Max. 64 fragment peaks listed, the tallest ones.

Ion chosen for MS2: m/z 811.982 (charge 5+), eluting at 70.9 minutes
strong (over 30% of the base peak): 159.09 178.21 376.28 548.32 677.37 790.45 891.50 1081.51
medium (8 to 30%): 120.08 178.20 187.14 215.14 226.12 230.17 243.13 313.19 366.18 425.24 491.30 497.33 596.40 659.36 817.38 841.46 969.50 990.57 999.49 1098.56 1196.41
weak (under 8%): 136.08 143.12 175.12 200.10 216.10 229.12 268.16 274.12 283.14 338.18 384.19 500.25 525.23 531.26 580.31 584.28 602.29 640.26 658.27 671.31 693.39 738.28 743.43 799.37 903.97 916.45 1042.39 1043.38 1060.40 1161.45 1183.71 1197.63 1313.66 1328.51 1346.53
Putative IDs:
1) QAIDDDC(+57.02)NQTGQM(+15.99)TAGLLDWPQGTFASQVTLEGDK(+229.16) (85%)
2) QAIDDDC(+57.02)NQTGQMTAGLLDW(+15.99)PQGTFASQVTLEGDK(+229.16) (5%)
These differ only in where the modification sits.
Formula: C168[13C]4H268N45[15N]O63S2
Monoisotopic mass: 4054.8727 Da
Share of listed intensity explained: 65%
Bond coverage: 14 of 34
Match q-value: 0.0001
Stretches of unproven order: Q1-A2, C7-Q9, G11-Q12, M13-W20, P21-Q28
Ions assigned for the first candidate: 548.32 y3, 677.37 y4, 376.28 y1, 159.09 W immonium, 891.50 y6, 790.45 y5, 230.17 whole tag, 491.30 y2, 120.08 F immonium, 226.12 int(PQ), 187.14 int(TL-CO), 659.36 y4-H2O, 990.57 y7, 243.13 int(LE), 215.14 int(TL), 313.19 b3, 640.26 b6-H2O, 602.29 int(PQGTFA), 658.27 b6, 216.10 int(SQ), 1043.38 b9-NH3, 200.10 b2, 229.12 int(ID), 384.19 int(PQGT), 1161.45 b10, 531.26 int(PQGTF), 1328.51 b12-H2O, 1060.40 b9, 525.23 b5-H2O, 1346.53 b12, 283.14 int(PQG), 1042.39 b9-H2O, 903.97 y15 2+

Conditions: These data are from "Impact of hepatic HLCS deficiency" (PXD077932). Species sampled: Mus musculus. Conditions of this sample: run type: fraction series; material: liver; genotype: Hlcs floxed; time: 24 h fasted; tmt mix: eGFP-injected control and iCre-injected Hlcs liver knockout; fraction: 15. The protein sample was treated with trypsin for digestion. Acquired on Orbitrap Fusion Lumos with HCD.